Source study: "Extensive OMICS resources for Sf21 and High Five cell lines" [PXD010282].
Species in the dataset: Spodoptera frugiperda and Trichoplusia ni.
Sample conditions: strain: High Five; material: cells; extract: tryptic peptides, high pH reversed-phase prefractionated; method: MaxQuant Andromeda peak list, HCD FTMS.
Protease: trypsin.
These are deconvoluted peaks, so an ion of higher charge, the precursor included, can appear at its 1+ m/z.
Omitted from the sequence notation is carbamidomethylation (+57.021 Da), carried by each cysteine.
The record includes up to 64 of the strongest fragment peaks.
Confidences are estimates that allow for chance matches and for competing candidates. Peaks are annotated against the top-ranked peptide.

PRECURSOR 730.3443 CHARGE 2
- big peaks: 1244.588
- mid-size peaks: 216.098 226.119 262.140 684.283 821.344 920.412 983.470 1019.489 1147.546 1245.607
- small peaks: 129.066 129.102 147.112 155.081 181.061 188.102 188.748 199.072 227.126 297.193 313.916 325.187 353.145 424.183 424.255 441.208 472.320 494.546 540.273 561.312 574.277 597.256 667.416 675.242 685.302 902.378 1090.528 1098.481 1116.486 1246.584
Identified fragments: 147.11 y1 +K, 262.14 y2 +D, 597.26 y5 +YGD, 684.28 y6 +S, 821.34 y7 +H, 920.41 y8 +V, 1019.49 y9 +V, 1090.53 y10 +A, 1147.55 y11 +G, 574.28 y11^2, 1244.59 y12 +P, 216.10 b2 +TN, 441.21 b5 +PGA, 540.27 b6 +V, 129.10 y1-18, 199.07 b2-17, 353.15 b4-17, 424.18 b5-17, 188.10 a2, 129.07 int GA, 155.08 int PG, 226.12 int PGA, 325.19 int PGAV, 424.26 int PGAVV, 561.31 int PGAVVH
Peptide: TNPGAVVHSYGDDK, probability 0.99
Formula: C62H94N18O23; Calculated mass: 1458.6739 Da; Mass error: +0.1 ppm; Share of listed intensity explained: 82%; Cleavages seen: 10 of 13; Organism: Trichoplusia ni; Precursor neutral mass: 1458.674 Da; Order taken from the database: T1-N2, Y10-D12